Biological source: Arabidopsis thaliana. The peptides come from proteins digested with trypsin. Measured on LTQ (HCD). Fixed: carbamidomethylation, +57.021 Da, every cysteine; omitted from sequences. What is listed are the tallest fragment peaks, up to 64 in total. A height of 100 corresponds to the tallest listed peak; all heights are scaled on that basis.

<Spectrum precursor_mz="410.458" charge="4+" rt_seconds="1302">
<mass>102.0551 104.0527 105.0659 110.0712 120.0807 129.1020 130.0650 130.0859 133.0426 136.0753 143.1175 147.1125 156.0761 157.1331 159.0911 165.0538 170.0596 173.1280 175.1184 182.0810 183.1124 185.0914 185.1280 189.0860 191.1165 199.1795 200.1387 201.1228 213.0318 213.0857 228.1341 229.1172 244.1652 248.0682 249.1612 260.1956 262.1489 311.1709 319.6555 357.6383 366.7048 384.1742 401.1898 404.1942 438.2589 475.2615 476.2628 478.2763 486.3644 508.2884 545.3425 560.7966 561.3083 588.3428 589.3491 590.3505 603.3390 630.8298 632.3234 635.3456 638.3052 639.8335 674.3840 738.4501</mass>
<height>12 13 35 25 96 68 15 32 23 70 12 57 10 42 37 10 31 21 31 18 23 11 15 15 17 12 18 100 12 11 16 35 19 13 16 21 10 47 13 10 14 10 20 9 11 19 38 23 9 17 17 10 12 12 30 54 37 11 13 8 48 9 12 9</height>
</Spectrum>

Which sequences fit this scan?
1. LSCGTGGMHHDLLLK: 0.99

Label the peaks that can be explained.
[(147.11, "y_1+"), (260.20, "y_2+"), (486.36, "y_4+"), (738.45, "y_6+"), (438.26, "y_7++"), (560.80, "y_10++"), (639.83, "y_12++"), (201.12, "b_2+"), (129.10, "y_1-H2O+"), (130.09, "y_1-NH3+"), (630.83, "y_12-H2O++"), (183.11, "b_2-H2O+"), (173.13, "a_2+"), (104.05, "Imm-M"), (110.07, "Imm-H"), (133.04, "Imm-C(cam)")]

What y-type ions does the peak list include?
y1, y2, y4, y6, y7, y10 and y12.

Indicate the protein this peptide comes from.
Leucine--tRNA ligase, cytoplasmic (At1g09620, F4I116), residues 836 to 850 (shared; other genes: 4).